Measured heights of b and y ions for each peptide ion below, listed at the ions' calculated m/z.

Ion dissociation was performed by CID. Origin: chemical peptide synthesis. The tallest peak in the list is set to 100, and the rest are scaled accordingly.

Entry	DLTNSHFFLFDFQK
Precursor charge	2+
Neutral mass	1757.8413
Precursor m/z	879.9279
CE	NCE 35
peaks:
275.171, 4 "y2" | 330.166, 4 "b3" | 408.188, 3 "b7²⁺" | 422.240, 54 "y3" | 444.209, 3 "b4" | 472.747, 5 "y7²⁺"
481.722, 2 "b8²⁺" | 531.241, 8 "b5" | 537.267, 57 "y4" | 538.264, 19 "b9²⁺" | 546.282, 4 "y8²⁺" | 611.798, 4 "b10²⁺"
614.811, 7 "y9²⁺" | 658.327, 13 "y10²⁺" | 668.300, 31 "b6" | 669.312, 12 "b11²⁺" | 684.335, 65 "y5" | 715.349, 31 "y11²⁺"
742.846, 7 "b12²⁺" | 765.872, 100 "y12²⁺" | 797.419, 69 "y6" | 806.875, 22 "b13²⁺" | 815.368, 75 "b7" | 822.414, 79 "y13²⁺"
944.488, 86 "y7" | 962.437, 53 "b8" | 1075.521, 74 "b9" | 1091.556, 80 "y8" | 1222.589, 71 "b10" | 1228.615, 49 "y9"
1315.647, 23 "y10" | 1337.616, 93 "b11" | 1429.690, 9 "y11" | 1484.684, 34 "b12" | 1530.738, 4 "y12" | 1612.743, 30 "b13"

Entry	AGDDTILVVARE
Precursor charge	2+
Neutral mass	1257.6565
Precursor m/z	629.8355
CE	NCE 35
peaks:
244.093, 3 "b3" | 304.162, 14 "y2" | 359.120, 6 "b4" | 375.199, 57 "y3" | 400.255, 1 "y7²⁺" | 450.779, 2 "y8²⁺"
460.167, 7 "b5" | 474.267, 76 "y4" | 508.293, 3 "y9²⁺" | 556.309, 100 "b11²⁺" | 565.806, 7 "y10²⁺" | 573.251, 68 "b6"
594.317, 8 "y11²⁺" | 686.420, 88 "y6" | 785.404, 39 "b8" | 799.504, 17 "y7" | 884.472, 29 "b9" | 900.551, 6 "y8"
955.509, 15 "b10" | 1015.578, 4 "y9" | 1111.611, 28 "b11"

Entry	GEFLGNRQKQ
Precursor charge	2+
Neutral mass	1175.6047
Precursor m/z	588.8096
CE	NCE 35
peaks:
187.071, 7 "b2" | 275.171, 2 "y2" | 334.140, 36 "b3" | 365.701, 8 "y6²⁺" | 387.698, 3 "b7²⁺" | 422.243, 38 "y7²⁺"
447.224, 12 "b4" | 451.728, 2 "b8²⁺" | 495.778, 100 "y8²⁺" | 504.245, 12 "b5" | 515.775, 12 "b9²⁺" | 559.331, 12 "y4"
560.299, 8 "y9²⁺" | 673.374, 12 "y5" | 730.395, 97 "y6" | 774.389, 14 "b7" | 843.480, 12 "y7" | 902.448, 37 "b8"
990.548, 9 "y8" | 1030.543, 34 "b9"

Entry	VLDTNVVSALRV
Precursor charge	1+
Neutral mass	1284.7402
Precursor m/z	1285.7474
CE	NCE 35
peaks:
642.346, 1 "b6" | 644.409, 1 "y6" | 743.477, 1 "y7" | 857.520, 2 "y8" | 899.483, 1 "b9" | 958.568, 100 "y9"
1073.595, 7 "y10" | 1168.668, 13 "b11" | 1186.679, 56 "y11"

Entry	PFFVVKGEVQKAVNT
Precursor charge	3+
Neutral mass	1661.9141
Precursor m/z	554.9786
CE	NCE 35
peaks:
234.108, 2 "y2" | 245.128, 20 "b2" | 392.197, 8 "b3" | 452.750, 3 "b8²⁺" | 473.254, 2 "y9²⁺" | 491.265, 8 "b4"
502.284, 3 "b9²⁺" | 532.309, 6 "y5" | 537.301, 13 "y10²⁺" | 566.313, 2 "b10²⁺" | 586.835, 12 "y11²⁺" | 590.334, 7 "b5"
630.361, 2 "b11²⁺" | 636.370, 19 "y12²⁺" | 660.367, 7 "y6" | 665.880, 5 "b12²⁺" | 709.904, 100 "y13²⁺" | 715.414, 8 "b13²⁺"
718.429, 7 "b6" | 759.436, 6 "y7" | 772.435, 31 "b14²⁺" | 775.450, 7 "b7" | 783.438, 43 "y14²⁺" | 888.479, 2 "y8"
904.493, 2 "b8" | 945.500, 5 "y9"

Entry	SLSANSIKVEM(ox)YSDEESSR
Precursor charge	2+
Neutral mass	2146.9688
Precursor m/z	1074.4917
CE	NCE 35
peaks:
478.226, 8 "y4" | 607.268, 75 "y5" | 673.352, 8 "b7" | 722.295, 8 "y6" | 801.446, 8 "b8" | 809.327, 25 "y7"
838.378, 17 "y14²⁺" | 895.399, 17 "y15²⁺" | 900.515, 75 "b9" | 930.918, 25 "y16²⁺" | 972.391, 50 "y8" | 974.434, 50 "y17²⁺"
1029.557, 42 "b10" | 1030.976, 17 "y18²⁺" | 1119.426, 42 "y9" | 1176.593, 8 "b11" | 1248.469, 92 "y10" | 1339.656, 17 "b12"
1347.537, 100 "y11" | 1475.632, 92 "y12" | 1541.715, 67 "b14" | 1588.716, 17 "y13" | 1973.865, 17 "b18"

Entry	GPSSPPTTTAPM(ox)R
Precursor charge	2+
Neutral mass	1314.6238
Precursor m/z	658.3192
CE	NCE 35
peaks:
329.146, 4 "b4" | 419.207, 8 "y3" | 426.198, 2 "b5" | 445.724, 2 "y8²⁺" | 490.244, 5 "y4" | 494.250, 100 "y9²⁺"
537.766, 7 "y10²⁺" | 591.292, 5 "y5" | 624.299, 2 "b7" | 629.808, 1 "y12²⁺" | 692.340, 3 "y6" | 725.346, 2 "b8"
793.387, 2 "y7" | 826.394, 4 "b9" | 890.440, 14 "y8" | 897.431, 4 "b10" | 987.493, 36 "y9" | 1074.525, 3 "y10"
1161.557, 2 "y11"

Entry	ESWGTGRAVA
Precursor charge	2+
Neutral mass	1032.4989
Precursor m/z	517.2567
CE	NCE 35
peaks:
189.123, 4 "y2" | 217.082, 2 "b2" | 260.160, 1 "y3" | 403.161, 5 "b3" | 409.219, 27 "y8²⁺" | 416.262, 4 "y4"
423.199, 12 "b8²⁺" | 452.735, 4 "y9²⁺" | 460.183, 4 "b4" | 472.733, 100 "b9²⁺" | 473.283, 70 "y5" | 561.230, 3 "b5"
574.331, 12 "y6" | 631.352, 25 "y7" | 774.353, 3 "b7" | 817.432, 8 "y8" | 845.390, 9 "b8" | 944.458, 2 "b9"

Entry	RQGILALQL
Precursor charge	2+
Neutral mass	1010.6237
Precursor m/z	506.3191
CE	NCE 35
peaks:
260.160, 17 "y2" | 285.167, 2 "b2" | 320.200, 6 "b6²⁺" | 373.245, 11 "y3" | 376.742, 96 "b7²⁺" | 440.772, 100 "b8²⁺"
444.282, 6 "y4" | 455.272, 12 "b4" | 557.366, 7 "y5" | 568.357, 18 "b5" | 639.394, 43 "b6" | 727.471, 1 "y7"
752.478, 52 "b7" | 880.536, 10 "b8"

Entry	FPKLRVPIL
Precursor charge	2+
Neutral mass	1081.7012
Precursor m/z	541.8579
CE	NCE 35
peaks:
245.186, 9 "y2" | 342.239, 7 "y3" | 355.750, 2 "y6²⁺" | 371.242, 1 "b6²⁺" | 373.223, 4 "b3" | 419.769, 100 "b7²⁺"
441.307, 4 "y4" | 468.324, 93 "y8²⁺" | 476.311, 51 "b8²⁺" | 486.307, 11 "b4" | 597.408, 12 "y5" | 642.409, 4 "b5"
710.492, 27 "y6" | 741.477, 14 "b6" | 838.587, 27 "y7" | 935.640, 3 "y8" | 951.614, 3 "b8"

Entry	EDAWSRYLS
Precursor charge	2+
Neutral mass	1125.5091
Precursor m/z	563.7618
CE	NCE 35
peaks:
219.134, 6 "y2" | 245.077, 3 "b2" | 316.114, 4 "b3" | 373.167, 2 "b6²⁺" | 382.197, 2 "y3" | 406.208, 2 "y6²⁺"
441.727, 3 "y7²⁺" | 454.698, 7 "b7²⁺" | 499.241, 4 "y8²⁺" | 502.193, 43 "b4" | 511.241, 100 "b8²⁺" | 538.298, 6 "y4"
625.330, 24 "y5" | 745.326, 4 "b6" | 811.410, 11 "y6" | 882.447, 4 "y7" | 908.390, 12 "b7" | 1021.474, 5 "b8"

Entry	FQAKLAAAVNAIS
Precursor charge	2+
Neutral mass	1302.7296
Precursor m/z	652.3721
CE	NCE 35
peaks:
219.134, 2 "y2" | 276.134, 2 "b2" | 347.171, 2 "b3" | 401.235, 1 "b8²⁺" | 404.214, 9 "y4" | 450.769, 1 "b9²⁺"
475.266, 3 "b4" | 479.290, 1 "y10²⁺" | 503.282, 4 "y5" | 507.790, 11 "b10²⁺" | 514.809, 3 "y11²⁺" | 543.309, 100 "b11²⁺"
574.320, 4 "y6" | 588.350, 4 "b5" | 599.851, 81 "b12²⁺" | 659.388, 7 "b6" | 716.394, 2 "y8" | 730.425, 11 "b7"
801.462, 11 "b8" | 829.478, 1 "y9" | 900.530, 41 "b9" | 957.573, 3 "y10" | 1014.573, 4 "b10" | 1028.610, 4 "y11"
1085.610, 14 "b11"